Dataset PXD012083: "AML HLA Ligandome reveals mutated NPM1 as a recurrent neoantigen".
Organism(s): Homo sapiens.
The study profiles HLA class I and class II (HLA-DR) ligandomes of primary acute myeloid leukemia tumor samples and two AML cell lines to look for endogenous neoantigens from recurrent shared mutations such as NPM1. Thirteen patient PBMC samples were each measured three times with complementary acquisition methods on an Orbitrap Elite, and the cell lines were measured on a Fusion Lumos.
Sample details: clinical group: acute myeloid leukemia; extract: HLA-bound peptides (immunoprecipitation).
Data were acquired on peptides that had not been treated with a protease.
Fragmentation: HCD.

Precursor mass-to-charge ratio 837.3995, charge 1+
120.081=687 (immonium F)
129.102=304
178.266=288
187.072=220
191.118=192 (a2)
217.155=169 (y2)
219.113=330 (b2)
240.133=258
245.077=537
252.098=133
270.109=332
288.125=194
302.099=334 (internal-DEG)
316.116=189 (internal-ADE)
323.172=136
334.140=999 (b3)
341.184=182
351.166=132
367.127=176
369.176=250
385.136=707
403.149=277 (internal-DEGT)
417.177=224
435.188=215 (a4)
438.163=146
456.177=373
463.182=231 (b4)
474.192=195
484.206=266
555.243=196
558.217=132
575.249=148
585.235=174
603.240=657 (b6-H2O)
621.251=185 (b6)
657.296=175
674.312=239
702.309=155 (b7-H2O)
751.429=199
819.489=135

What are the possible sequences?
* FADEGTVV (fairly high, 95%)

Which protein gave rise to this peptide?
Putative E3 ubiquitin-protein ligase UBR7 (UBR7, Q8N806), residues 390 to 397.